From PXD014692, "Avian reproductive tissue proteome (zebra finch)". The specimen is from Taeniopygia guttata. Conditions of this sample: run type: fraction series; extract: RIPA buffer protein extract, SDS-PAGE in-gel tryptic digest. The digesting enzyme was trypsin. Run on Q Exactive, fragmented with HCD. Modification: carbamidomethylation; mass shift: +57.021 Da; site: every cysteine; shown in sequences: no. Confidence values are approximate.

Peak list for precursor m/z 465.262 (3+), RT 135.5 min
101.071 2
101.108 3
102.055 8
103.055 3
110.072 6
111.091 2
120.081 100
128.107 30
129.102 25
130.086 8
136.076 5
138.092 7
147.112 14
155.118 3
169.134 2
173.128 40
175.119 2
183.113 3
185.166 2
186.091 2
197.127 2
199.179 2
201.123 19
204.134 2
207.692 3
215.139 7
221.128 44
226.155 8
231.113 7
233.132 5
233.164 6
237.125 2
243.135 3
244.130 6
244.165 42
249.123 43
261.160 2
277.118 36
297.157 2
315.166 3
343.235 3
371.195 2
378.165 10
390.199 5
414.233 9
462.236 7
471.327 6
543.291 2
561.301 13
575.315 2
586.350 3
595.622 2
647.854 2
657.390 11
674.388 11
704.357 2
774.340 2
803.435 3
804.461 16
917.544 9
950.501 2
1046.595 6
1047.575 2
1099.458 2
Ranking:
1. VTFELFADKVPK (99%)
Modifications: none; Cleavages seen: 11 of 11; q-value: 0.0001
Peak labels: 101.11 is K immonium; 102.06 is E immonium; 120.08 is F immonium; 129.10 is y1-H2O; 130.09 is y1-NH3; 147.11 is y1; 169.13 is int VP-CO; 173.13 is a2; 183.11 is b2-H2O; 197.13 is int VP; 201.12 is b2; 215.14 is int EL-CO; 221.13 is int TF-CO; 226.16 is y2-H2O; 231.11 is int TF-H2O; 233.16 is int LF-CO; 243.14 is int EL; 244.13 is int DK; 244.17 is y2; 249.12 is int TF; 261.16 is int LF; 277.12 is int FE; 315.17 is int ADK; 343.24 is y3; 378.17 is int TFE; 390.20 is int FEL; 414.23 is int ADKV; 462.24 is int FADK; 471.33 is y4; 586.35 is y5; 647.85 is y11++; 657.39 is y6; 804.46 is y7; 917.54 is y8; 1046.60 is y9